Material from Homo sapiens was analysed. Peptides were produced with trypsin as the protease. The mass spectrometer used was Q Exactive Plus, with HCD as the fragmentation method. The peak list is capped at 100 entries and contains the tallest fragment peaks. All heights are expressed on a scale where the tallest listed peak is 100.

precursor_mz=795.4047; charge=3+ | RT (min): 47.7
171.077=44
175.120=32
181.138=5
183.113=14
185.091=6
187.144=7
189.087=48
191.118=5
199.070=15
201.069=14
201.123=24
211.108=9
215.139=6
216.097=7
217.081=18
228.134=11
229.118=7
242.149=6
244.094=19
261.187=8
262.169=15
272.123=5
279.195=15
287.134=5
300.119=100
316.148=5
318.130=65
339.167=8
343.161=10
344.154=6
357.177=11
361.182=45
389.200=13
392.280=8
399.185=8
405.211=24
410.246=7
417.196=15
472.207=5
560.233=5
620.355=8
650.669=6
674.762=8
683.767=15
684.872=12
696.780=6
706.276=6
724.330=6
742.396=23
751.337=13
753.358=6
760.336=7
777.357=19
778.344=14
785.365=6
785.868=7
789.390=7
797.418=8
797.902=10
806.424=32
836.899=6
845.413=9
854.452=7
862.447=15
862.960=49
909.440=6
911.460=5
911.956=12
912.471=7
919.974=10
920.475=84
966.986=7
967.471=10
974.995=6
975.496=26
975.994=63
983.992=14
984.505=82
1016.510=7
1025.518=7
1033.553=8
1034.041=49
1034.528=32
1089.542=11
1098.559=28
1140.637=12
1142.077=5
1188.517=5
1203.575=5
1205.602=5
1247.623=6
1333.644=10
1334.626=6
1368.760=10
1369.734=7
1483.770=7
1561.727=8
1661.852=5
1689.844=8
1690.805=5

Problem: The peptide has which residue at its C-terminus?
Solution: Residue: lysine (K).

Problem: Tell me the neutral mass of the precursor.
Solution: The expression (m/z − 1.00728) × 3 evaluates to 2383.192 Da.

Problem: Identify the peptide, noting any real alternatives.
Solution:
* TSEVQDLQDEVQR[Label:13C(6)]ENTNLQK[Label:2H(4)] (prob. 99%)

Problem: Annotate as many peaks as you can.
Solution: 279.195 (y2), 392.280 (y3), 1140.637 (y9), 620.355 (y10++), 1368.760 (y11), 684.872 (y11++), 1483.770 (y12), 742.396 (y12++), 806.424 (y13++), 862.960 (y14++), 920.475 (y15++), 984.505 (y16++), 1034.041 (y17++), 1098.559 (y18++), 1142.077 (y19++), 189.087 (b2), 318.130 (b3), 417.196 (b4), 261.187 (y2-H2O), 262.169 (y2-NH3), 797.418 (y13-H2O++), 797.902 (y13-NH3++), 854.452 (y14-NH3++), 911.460 (y15-H2O++), 911.956 (y15-NH3++), 975.496 (y16-H2O++), 975.994 (y16-NH3++), 1025.518 (y17-NH3++), 1089.542 (y18-H2O++), 171.077 (b2-H2O), 300.119 (b3-H2O), 399.185 (b4-H2O), 389.200 (a4), 789.390 (parent-H2O+++), 199.070 (int SE-H2O), 201.123 (int EV-CO), 211.108 (int EV-H2O), 216.097 (int NT), 217.081 (int SE), 228.134 (int VQ), 229.118 (int EV), 242.149 (int LQ), 244.094 (int QD), 316.148 (int SEV), 339.167 (int EVQ-H2O), 343.161 (int VQD), 357.177 (int EVQ), 472.207 (int EVQD)

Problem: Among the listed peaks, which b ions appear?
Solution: b2, b3 and b4.